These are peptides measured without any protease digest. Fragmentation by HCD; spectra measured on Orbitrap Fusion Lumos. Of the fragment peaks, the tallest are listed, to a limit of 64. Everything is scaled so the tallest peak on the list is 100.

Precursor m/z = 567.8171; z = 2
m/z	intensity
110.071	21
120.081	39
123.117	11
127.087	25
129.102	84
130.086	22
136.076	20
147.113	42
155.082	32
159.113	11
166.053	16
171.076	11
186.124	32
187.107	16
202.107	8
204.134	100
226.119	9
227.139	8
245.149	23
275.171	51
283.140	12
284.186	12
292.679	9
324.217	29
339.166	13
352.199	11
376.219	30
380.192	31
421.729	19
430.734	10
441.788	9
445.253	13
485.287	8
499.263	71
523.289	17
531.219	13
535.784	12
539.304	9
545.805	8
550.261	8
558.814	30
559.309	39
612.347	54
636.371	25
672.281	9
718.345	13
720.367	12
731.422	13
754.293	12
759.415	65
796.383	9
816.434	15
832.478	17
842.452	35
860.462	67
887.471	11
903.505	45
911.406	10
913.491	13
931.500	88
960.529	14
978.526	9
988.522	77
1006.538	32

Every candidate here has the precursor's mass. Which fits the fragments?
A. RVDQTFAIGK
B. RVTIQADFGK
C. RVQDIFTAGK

Which one? C, RVQDIFTAGK. Matched b and y fragment ions: 7 for A, 5 for B and 14 for C.

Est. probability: 99%
Ion assignments: imm(F) 120.081 | y1-H2O 129.102 | y1-NH3 130.086 | y1 147.113 | y2-H2O 186.124 | y2-NH3 187.107 | y2 204.134 | y3 275.171 | y4 376.219 | b7-H2O 2+ 421.729 | b7 2+ 430.734 | b4 499.263 | y5 523.289 | p-H2O 2+ 558.814 | p-NH3 2+ 559.309 | b5 612.347 | y6 636.371 | a6 731.422 | b6 759.415 | b7-H2O 842.452 | b7 860.462 | a8 903.505 | b8-H2O 913.491 | b8 931.500 | a9 960.529 | y9 978.526 | b9 988.522